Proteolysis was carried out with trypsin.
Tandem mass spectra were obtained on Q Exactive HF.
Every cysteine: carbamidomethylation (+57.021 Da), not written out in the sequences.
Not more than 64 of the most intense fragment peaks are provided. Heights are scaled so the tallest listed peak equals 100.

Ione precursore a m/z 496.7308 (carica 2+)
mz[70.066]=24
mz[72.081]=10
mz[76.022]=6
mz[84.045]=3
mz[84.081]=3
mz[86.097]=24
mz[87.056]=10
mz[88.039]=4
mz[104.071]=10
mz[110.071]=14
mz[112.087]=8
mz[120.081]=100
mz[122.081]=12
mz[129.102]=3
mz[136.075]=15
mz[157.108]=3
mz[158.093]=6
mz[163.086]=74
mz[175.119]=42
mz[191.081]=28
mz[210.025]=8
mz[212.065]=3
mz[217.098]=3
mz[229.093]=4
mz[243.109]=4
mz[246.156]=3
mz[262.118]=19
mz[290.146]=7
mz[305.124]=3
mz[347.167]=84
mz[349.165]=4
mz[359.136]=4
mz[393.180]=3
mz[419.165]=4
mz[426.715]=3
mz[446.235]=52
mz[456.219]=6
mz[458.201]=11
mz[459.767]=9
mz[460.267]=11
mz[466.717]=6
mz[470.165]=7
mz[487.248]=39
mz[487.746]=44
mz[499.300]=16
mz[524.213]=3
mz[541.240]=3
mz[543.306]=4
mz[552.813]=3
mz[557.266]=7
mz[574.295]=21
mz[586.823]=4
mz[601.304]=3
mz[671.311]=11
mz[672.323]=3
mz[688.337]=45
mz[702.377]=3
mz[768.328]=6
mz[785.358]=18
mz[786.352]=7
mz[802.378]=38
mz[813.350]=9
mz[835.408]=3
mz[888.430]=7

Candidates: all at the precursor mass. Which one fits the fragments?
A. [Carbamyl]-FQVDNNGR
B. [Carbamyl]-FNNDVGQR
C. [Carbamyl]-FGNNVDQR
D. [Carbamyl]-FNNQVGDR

Answer: D

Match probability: 0.90
Annotated peaks: immonium V 72.081, immonium Q-NH3 84.045, immonium N 87.056, immonium D 88.039, immonium R-NH3 112.087, immonium F 120.081, y1-H2O 157.108, y1-NH3 158.093, a1 163.086, y1 175.119, b1 191.081, NN internal 229.093, NQ internal 243.109, y2 290.146, b2 305.124, y3 347.167, y7-NH3^2 393.180, b3 419.165, y4 446.235, NNQV internal 456.219, y5-NH3 557.266, y5 574.295, y6-NH3 671.311, y6 688.337, y7-NH3 785.358, y7 802.378